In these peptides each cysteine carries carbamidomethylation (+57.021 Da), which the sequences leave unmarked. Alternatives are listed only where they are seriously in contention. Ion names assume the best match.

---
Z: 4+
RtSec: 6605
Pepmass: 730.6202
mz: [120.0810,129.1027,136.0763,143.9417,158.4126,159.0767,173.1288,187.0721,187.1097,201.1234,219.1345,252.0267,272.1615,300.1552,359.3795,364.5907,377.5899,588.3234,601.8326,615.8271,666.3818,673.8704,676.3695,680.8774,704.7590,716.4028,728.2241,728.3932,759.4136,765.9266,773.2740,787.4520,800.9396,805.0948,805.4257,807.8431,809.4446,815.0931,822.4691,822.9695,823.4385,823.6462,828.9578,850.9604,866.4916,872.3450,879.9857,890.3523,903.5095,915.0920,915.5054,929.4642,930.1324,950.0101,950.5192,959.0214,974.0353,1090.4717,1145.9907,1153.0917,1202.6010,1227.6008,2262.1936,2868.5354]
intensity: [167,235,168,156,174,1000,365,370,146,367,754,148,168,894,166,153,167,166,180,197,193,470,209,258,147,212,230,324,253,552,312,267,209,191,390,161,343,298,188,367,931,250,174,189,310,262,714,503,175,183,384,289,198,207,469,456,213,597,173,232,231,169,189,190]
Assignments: 219.1345 y2; 890.3523 y7; 1090.4717 y9; 187.0721 b2; 300.1552 b3; 601.8326 b10^2+; 759.4136 b13^2+; 823.4385 b14^2+; 879.9857 b15^2+; 915.5054 b16^2+; 959.0214 b17^2+; 201.1234 y2-H2O; 872.3450 y7-H2O; 950.0101 b17-H2O^2+; 159.0767 a2; 272.1615 a3; 120.0810 Imm-F
Candidates, best first:
* DAIVEDFKKRMALQLASLNCHMETV (0.90)
Precursor mass error: +2.2 ppm
Intensity explained: 42%
Bond coverage: 10 of 24
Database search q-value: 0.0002

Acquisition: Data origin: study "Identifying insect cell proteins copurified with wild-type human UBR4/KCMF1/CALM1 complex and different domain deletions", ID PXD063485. Sample: Trichoplusia ni. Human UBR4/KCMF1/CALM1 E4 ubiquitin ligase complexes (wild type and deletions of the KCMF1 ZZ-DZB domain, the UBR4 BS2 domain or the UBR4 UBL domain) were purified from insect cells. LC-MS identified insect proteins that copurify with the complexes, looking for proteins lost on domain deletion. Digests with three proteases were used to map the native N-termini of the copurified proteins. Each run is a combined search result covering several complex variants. Conditions of this sample: strain: High Five cells; material: purified recombinant human UBR4/KCMF1/CALM1 complex with copurified insect proteins; extract: HisTrap affinity and size-exclusion purification. Proteolysis was carried out with Asp-N. MS instrument: Orbitrap Exploris 480 | fragmentation: HCD.